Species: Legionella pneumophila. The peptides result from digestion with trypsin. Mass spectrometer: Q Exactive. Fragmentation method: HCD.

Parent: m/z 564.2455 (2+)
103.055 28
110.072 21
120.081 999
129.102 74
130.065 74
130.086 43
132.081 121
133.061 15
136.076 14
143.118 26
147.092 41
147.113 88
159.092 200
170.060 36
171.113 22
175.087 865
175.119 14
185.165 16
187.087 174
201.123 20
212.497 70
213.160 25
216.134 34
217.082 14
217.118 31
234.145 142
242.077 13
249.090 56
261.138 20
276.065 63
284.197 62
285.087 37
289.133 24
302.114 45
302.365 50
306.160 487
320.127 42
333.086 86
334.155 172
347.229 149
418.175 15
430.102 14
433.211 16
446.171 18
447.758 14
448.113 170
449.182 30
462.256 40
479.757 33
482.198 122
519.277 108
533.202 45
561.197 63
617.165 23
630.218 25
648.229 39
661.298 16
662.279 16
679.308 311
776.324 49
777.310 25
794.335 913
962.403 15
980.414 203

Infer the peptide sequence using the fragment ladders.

The precursor m/z of 564.2455 at charge 2+ translates to a neutral mass of 1126.476 Da.

For the y series, read from the C-terminus and start from water plus a proton (19.018):
y1 147.113: +128.095 = K
y2 234.145: +87.032 = S
y3 347.229: +113.084 = L/I
y4 462.256: +115.027 = D
y5 519.277: +57.021 = G
y6 679.308: +160.031 = C(+57.02)
y7 794.335: +115.027 = D
y8 980.414: +186.079 = W
Beyond the last y ion, up to the whole peptide (MH+): 147.07 = F

Stepping through the b ions from the N-terminus, beginning from a proton (1.007):
b2 334.155: +333.148 = a gap, perhaps F + W
b3 449.182: +115.027 = D

The spectrum is assigned to FWDC[Carbamidomethyl]GDLSK, calculated mass 1126.475 Da. These steps cannot tell L from I.

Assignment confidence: near certain, 99%
Peak assignments: 147.11 = y1 +K | 234.15 = y2 +S | 347.23 = y3 +L | 462.26 = y4 +D | 519.28 = y5 +G | 679.31 = y6 +C[Carbamidomethyl] | 794.34 = y7 +D | 980.41 = y8 +W | 334.16 = b2 +FW | 449.18 = b3 +D | 129.10 = y1-H2O | 130.09 = y1-NH3 | 216.13 = y2-H2O | 217.12 = y2-NH3 | 661.30 = y6-H2O | 662.28 = y6-NH3 | 776.32 = y7-H2O | 777.31 = y7-NH3 | 962.40 = y8-H2O | 482.20 = y8-NH3++ | 648.23 = b5-H2O | 306.16 = a2 | 201.12 = int(LS) | 276.07 = int(DC[Carbamidomethyl]) | 302.11 = int(WD) | 333.09 = int(DC[Carbamidomethyl]G) | 446.17 = int(C[Carbamidomethyl]GDL) | 448.11 = int(DC[Carbamidomethyl]GD) | 120.08 = immonium F | 159.09 = immonium W